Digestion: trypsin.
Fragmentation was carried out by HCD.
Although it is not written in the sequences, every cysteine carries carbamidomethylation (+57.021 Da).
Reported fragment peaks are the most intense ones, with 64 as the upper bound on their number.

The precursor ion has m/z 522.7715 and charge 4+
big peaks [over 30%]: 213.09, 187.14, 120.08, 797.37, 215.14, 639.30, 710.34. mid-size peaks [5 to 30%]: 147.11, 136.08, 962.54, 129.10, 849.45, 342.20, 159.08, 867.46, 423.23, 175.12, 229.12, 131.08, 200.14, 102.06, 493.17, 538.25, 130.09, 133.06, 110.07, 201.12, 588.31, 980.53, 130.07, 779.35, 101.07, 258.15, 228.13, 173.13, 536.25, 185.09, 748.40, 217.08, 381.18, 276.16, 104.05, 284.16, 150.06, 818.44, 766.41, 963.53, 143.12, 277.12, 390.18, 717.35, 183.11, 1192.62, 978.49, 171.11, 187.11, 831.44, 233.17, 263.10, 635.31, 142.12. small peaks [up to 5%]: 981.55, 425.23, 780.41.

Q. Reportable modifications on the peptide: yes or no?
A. None to report.

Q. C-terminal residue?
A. Lysine, K.

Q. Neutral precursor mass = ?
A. First m/z − 1.00728, then × 4: 2087.057 Da.

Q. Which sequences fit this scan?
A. TIVLHDTSLPDVSATDFEK [firm, 99%]

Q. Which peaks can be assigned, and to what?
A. internal PD (213.09), a2 (187.14), F immonium (120.08), y7 (797.37), b2 (215.14), y5 (639.30), y6 (710.34), y1 (147.11), b9-H2O (962.54), y1-H2O (129.10), b8-H2O (849.45), internal SA (159.08), b8 (867.46), y3 (423.23), internal SA-CO (131.08), E immonium (102.06), y4 (538.25), y1-NH3 (130.09), H immonium (110.07), internal SL (201.12), b9 (980.53), y2-NH3++ (130.07), y7-H2O (779.35), y2-H2O (258.15), internal SL-CO (173.13), internal PD-CO (185.09), internal DT (217.08), y2 (276.16), internal FE (277.12), y7-H2O++ (390.18), internal SL-H2O (183.11), b11 (1192.62), internal VS (187.11), internal DF (263.10), b8-H2O++ (425.23), b7 (780.41)

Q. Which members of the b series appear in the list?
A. b2, b7, b8, b9 and b11.